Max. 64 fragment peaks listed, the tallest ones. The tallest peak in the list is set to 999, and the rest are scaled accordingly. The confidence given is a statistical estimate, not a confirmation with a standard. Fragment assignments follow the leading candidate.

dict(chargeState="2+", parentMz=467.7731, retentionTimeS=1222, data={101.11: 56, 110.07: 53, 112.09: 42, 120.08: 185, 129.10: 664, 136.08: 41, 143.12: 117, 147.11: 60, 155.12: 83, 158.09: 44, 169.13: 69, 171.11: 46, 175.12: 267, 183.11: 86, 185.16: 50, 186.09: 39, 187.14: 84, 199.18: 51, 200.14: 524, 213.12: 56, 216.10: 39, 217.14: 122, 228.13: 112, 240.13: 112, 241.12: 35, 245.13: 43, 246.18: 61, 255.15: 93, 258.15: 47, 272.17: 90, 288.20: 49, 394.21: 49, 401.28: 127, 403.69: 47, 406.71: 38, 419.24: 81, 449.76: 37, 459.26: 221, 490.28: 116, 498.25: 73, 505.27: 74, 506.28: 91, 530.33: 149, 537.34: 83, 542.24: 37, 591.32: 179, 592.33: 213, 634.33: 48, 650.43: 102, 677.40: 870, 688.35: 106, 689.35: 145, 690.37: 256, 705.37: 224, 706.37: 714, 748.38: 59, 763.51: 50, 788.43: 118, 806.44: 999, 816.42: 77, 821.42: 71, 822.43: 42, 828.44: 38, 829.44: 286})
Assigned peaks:
175.12,y1
288.20,y2
401.28,y3
530.33,y4
677.40,y5
806.44,y6
258.15,b2
158.09,y1-NH3
788.43,y6-H2O
240.13,b2-H2O
241.12,b2-NH3
101.11,a1
459.26,precursor-NH3++
112.09,R-NH3 immonium
120.08,F immonium
Proposed peptide: KEFELIR [firm]
Modifications: none; Calculated monoisotopic mass: 933.5284 Da; Mass error: +3.5 ppm; Intensity explained: 36%; Bond coverage: 6 of 6; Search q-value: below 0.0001; Precursor neutral mass: 933.532 Da; Residues the ladder does not order: none

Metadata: The sample material stems from Akkermansia muciniphila ATCC BAA-835. Conditions of this sample: strain: MucT (ATCC BAA-835); material: cells; medium: basal medium; treatment: vehicle control; time: 12 h. The enzyme used for digestion was trypsin. Fragmentation by HCD; spectra measured on Orbitrap Exploris 480.